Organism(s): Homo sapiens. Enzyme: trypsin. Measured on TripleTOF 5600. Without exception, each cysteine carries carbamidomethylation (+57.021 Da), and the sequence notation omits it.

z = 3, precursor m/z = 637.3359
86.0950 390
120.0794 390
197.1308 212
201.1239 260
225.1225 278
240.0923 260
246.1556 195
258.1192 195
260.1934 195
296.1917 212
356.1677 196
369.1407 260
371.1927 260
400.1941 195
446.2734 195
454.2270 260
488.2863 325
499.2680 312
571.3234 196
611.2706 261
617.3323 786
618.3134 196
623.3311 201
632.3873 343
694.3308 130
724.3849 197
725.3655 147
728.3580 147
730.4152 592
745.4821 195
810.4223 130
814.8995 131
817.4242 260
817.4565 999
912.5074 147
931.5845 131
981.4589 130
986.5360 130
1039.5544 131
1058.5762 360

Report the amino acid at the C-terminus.
R, that is, arginine.

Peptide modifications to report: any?
Yes. To be listed: cyclisation to pyroglutamate on the N-terminus.

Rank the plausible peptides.
(pyro)-QLEQELQQLSLELEAR
Conf.: 99%

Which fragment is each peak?
immonium L/I at 86.0950; a2 at 197.1308; internal LS at 201.1239; b2 at 225.1225; y2 at 246.1556; internal LEQ at 371.1927; y4 at 488.2863; b5 at 611.2706; y5 at 617.3323; y6 at 730.4152; y7 at 817.4565; y8-H2O at 912.5074; y9 at 1058.5762